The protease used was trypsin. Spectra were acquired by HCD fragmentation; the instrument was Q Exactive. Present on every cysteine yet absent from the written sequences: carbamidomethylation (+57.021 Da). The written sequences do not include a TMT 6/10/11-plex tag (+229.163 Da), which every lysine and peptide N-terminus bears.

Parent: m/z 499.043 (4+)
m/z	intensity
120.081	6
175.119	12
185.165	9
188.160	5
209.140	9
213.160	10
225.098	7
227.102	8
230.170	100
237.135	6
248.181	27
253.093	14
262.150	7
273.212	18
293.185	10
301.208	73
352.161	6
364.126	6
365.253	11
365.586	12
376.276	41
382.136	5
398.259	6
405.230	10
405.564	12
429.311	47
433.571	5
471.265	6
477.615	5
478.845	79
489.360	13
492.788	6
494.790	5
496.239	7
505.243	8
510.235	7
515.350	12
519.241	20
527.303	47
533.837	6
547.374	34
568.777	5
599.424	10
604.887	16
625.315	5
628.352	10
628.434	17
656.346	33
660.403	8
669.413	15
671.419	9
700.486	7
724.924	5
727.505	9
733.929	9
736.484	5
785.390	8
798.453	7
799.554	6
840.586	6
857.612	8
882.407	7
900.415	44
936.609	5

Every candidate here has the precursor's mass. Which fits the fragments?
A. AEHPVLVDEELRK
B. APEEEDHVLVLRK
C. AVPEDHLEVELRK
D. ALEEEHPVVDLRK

B.

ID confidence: 98%
Peak assignments:
VL-CO internal	185.17
HV-CO internal	209.14
VL internal	213.16
DH-CO internal	225.10
PE internal	227.10
whole tag	230.17
HV internal	237.14
DH internal	253.09
a1	273.21
b1	301.21
DHV internal	352.16
EDH-H2O internal	364.13
y7^3	365.25
y7^3 M+1	365.59
y1	376.28
EDH internal	382.14
b2	398.26
y5^2	429.31
y6^2	478.85
precursor-NH3^4	494.79
b7-H2O^2	510.24
y2-NH3	515.35
b7^2	519.24
b3	527.30
y7^2	547.37
b8^2	568.78
y8^2	604.89
b9^2	625.32
a4	628.35
y3-NH3	628.43
b4	656.35
y9-H2O^2	660.40
y9^2	669.41
y10-H2O^2	724.92
y4-NH3	727.51
y10^2	733.93
b5	785.39
y11^2	798.45
y5-NH3	840.59
y5	857.61
b6-H2O	882.41
b6	900.42